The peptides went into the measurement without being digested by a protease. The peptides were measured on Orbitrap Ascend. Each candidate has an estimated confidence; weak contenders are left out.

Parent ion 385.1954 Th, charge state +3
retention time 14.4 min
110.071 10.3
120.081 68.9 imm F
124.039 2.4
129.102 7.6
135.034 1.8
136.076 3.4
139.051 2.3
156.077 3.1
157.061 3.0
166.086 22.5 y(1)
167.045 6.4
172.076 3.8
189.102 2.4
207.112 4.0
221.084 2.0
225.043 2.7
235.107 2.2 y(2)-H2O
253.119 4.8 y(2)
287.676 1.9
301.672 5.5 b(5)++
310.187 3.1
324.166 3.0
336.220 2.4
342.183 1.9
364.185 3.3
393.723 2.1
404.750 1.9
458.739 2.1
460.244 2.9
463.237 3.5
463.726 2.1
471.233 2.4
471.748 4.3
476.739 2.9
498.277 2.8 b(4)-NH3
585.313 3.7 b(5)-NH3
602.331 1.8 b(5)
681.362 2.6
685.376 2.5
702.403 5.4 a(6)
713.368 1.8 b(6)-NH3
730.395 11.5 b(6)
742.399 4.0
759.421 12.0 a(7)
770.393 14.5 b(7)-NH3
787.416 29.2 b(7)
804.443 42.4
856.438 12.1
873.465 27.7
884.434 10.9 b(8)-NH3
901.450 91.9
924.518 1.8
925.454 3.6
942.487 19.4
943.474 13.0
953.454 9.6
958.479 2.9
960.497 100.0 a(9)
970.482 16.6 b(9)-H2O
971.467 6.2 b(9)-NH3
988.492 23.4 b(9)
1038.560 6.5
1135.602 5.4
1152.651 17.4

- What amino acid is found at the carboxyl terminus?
  That is phenylalanine (F).

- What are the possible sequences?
  1. RTRTSQGNSF (99%)